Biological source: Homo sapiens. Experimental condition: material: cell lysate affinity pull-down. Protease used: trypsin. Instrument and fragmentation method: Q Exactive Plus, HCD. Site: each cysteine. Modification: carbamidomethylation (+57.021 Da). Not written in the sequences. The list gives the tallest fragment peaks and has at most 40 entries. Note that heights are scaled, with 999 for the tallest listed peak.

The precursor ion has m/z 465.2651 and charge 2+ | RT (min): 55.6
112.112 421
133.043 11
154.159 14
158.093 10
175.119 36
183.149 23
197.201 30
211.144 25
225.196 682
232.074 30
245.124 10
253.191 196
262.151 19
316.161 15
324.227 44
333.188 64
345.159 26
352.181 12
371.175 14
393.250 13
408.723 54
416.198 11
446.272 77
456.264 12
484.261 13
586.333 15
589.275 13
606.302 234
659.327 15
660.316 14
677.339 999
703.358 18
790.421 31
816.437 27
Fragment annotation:
| m/z | ion |
|---|---|
| 175.119 | y1 |
| 606.302 | y5 |
| 677.339 | y6 |
| 790.421 | y7 |
| 253.191 | b2 |
| 324.227 | b3 |
| 158.093 | y1-17 |
| 589.275 | y5-17 |
| 659.327 | y6-18 |
| 660.316 | y6-17 |
| 112.112 | a1 |
| 225.196 | a2 |
| 456.264 | parent-18^2+ |
| 133.043 | immonium C(cam) |
Interpretation: (+26)-ILATGICR (0.65)
Precursor neutral mass: 928.516 Da